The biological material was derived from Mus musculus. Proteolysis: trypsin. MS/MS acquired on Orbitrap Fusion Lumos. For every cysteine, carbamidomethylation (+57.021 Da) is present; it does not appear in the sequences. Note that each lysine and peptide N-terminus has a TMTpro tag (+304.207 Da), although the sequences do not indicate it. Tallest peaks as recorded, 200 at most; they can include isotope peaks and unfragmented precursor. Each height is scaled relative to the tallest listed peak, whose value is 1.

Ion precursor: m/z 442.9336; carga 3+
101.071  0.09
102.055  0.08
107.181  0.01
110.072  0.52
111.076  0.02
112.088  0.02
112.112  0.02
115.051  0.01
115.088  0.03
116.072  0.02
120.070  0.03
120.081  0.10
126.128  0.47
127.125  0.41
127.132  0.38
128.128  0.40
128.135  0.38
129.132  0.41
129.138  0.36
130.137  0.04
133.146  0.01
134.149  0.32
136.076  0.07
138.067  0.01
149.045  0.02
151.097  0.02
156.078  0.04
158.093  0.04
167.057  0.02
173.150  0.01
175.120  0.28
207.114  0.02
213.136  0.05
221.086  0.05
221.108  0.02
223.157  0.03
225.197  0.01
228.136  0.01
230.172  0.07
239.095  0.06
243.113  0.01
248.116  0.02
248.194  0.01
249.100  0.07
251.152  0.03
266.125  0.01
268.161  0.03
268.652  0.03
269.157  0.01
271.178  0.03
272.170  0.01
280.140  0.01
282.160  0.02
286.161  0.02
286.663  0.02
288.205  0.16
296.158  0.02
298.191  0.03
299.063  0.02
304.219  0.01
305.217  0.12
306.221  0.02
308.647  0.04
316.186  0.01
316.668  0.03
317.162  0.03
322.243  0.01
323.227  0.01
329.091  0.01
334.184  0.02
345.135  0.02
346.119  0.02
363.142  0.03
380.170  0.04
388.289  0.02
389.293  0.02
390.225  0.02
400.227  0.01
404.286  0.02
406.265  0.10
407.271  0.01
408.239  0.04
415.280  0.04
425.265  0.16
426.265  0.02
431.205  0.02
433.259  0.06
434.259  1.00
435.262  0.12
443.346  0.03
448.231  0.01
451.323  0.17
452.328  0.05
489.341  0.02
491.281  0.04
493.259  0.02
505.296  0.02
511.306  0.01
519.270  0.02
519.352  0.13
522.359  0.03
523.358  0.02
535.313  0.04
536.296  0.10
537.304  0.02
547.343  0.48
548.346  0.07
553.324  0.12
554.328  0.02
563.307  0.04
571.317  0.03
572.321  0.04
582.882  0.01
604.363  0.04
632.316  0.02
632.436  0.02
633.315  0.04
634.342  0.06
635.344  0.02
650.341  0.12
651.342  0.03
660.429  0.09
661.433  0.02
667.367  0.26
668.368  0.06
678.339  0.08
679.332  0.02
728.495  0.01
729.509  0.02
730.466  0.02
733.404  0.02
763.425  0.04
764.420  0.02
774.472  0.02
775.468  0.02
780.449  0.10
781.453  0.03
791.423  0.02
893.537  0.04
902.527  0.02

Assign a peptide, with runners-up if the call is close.
EILNQHLR [99%]

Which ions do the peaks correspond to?
ion	m/z
y1	175.120
y2	288.205
y3	425.265
y3++	213.136
y4	553.324
y5	667.367
y5++	334.184
y6	780.449
y7	893.537
b1	434.259
b2	547.343
b3	660.429
b4	774.472
b5	902.527
y1-NH3	158.093
y2-NH3	271.178
y3-NH3	408.239
y4-H2O	535.313
y4-NH3	536.296
y4-NH3++	268.652
y5-NH3	650.341
y6-NH3	763.425
a1	406.265
a2	519.352
a3	632.436
int. HL-CO	223.157
int. LN	228.136
int. HL	251.152
int. QH	266.125
int. NQH	380.170
immonium Q	101.071
immonium E	102.055
immonium H	110.072
immonium R-NH3	112.088
intact tag	305.217
tag reporter	126.128
tag reporter	127.125
tag reporter	127.132
tag reporter	128.128
tag reporter	128.135
tag reporter	129.132
tag reporter	129.138
tag reporter	130.137
tag reporter	133.146
tag reporter	134.149
immonium H M+1	111.076
intact tag M+1	306.221
a1 M+1	407.271
y3 M+1	426.265
b1 M+1	435.262
b2 M+1	548.346
y4 M+1	554.328
y5-NH3 M+1	651.342
b3 M+1	661.433
y5 M+1	668.368
y6 M+1	781.453

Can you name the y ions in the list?
y1, y2, y3, y4, y5, y6 and y7.